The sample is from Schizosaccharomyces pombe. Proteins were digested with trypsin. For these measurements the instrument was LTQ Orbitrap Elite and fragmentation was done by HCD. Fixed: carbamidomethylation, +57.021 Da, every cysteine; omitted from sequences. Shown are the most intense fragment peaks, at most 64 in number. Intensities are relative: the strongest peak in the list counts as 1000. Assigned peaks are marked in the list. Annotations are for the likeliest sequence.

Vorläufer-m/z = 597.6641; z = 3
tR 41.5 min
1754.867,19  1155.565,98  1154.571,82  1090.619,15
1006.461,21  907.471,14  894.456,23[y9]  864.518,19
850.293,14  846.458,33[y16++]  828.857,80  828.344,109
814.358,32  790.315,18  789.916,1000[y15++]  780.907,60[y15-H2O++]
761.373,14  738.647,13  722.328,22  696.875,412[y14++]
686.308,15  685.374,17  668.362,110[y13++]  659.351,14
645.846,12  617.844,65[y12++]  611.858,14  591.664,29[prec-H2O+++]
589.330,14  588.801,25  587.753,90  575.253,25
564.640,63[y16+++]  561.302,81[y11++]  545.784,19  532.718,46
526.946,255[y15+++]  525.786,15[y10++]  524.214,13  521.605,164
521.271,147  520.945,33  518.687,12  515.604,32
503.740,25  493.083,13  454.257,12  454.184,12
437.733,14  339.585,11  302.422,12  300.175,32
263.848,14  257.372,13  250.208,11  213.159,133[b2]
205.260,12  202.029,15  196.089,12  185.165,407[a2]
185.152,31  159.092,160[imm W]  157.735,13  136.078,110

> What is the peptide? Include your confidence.
- VIWGTIARPHGNSGAVR: 0.99